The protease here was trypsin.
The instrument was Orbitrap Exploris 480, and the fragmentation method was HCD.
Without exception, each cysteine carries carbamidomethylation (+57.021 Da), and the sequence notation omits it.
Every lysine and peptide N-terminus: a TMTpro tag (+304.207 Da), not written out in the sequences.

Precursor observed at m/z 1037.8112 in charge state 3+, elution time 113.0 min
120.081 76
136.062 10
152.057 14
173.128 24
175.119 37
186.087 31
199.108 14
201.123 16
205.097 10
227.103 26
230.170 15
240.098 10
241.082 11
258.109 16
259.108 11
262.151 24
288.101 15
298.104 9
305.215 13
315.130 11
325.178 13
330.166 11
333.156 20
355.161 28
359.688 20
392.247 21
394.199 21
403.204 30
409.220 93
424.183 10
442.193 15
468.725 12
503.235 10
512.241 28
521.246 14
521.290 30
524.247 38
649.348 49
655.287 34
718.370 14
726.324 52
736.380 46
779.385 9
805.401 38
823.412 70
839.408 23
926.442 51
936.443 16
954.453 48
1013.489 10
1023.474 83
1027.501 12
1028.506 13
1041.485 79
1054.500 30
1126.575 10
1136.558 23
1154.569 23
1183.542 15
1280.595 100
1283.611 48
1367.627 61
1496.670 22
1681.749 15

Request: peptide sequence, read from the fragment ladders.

The precursor at m/z 1037.8112 with charge 3+ has a neutral mass of 3110.412 Da.

In the y series, reading runs from the C-terminus and begins at water plus a proton (19.018):
y1 175.119: +156.101 = R
y2 262.151: +87.032 = S
y3 409.220: +147.069 = F
y4 524.247: +115.027 = D
y5 655.287: +131.040 = M
y6 726.324: +71.037 = A
y7 839.408: +113.084 = L/I
y8 926.442: +87.034 = S
y9 1054.500: +128.058 = Q
y10 1183.542: +129.042 = E
y11 1280.595: +97.053 = P
y12 1367.627: +87.032 = S
y13 1496.670: +129.043 = E
y15 1681.749: +185.079 = possibly A + N, or G + Q
Intact peptide (MH+) less the final y ion: 1429.67 = a gap (residues unknown)

b-ion ladder, read starting at the N-terminus, from a single proton (1.007):
b1 392.247: +391.240 = S with the terminal +304.21
b2 521.290: +129.043 = E
b3 649.348: +128.058 = Q
b4 736.380: +87.032 = S
b5 823.412: +87.032 = S
b6 954.453: +131.041 = M
b7 1041.485: +87.032 = S
b8 1154.569: +113.084 = L/I
b9 1283.611: +129.042 = E

The complement of y 1681.749 lies 147.07 from b 1283.611: F

These singly charged ions give only part of the sequence: SEQSSMSLEF{185.079}ESPEQSLAMDFSR. L is written for L/I.

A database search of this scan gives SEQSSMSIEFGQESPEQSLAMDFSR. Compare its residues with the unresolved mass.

- GQ: calculated 185.080, observed 185.079
Its calculated mass is 3110.413 Da, and the precursor gives 3110.412.

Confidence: confident
Assigned peaks: [(175.119, "y1"), (262.151, "y2"), (409.220, "y3"), (524.247, "y4"), (655.287, "y5"), (726.324, "y6"), (839.408, "y7"), (926.442, "y8"), (1054.500, "y9"), (1183.542, "y10"), (1280.595, "y11"), (1367.627, "y12"), (1496.670, "y13"), (1681.749, "y15"), (392.247, "b1"), (521.290, "b2"), (649.348, "b3"), (736.380, "b4"), (823.412, "b5"), (954.453, "b6"), (1041.485, "b7"), (1154.569, "b8"), (1283.611, "b9"), (718.370, "b4-H2O"), (805.401, "b5-H2O"), (936.443, "b6-H2O"), (1023.474, "b7-H2O"), (1136.558, "b8-H2O"), (1013.489, "a7"), (1126.575, "a8"), (173.128, "int(SI-CO)"), (186.087, "int(GQ)"), (199.108, "int(PE-CO)"), (201.123, "int(SI)"), (205.097, "int(FG)"), (227.103, "int(PE)"), (240.098, "int(EQ-H2O)"), (258.109, "int(EQ)"), (315.130, "int(GQE)"), (330.166, "int(SIE)"), (333.156, "int(FGQ)"), (355.161, "int(PEQ)"), (403.204, "int(SLAM)"), (442.193, "int(QESP)"), (120.081, "imm F"), (305.215, "whole tag")]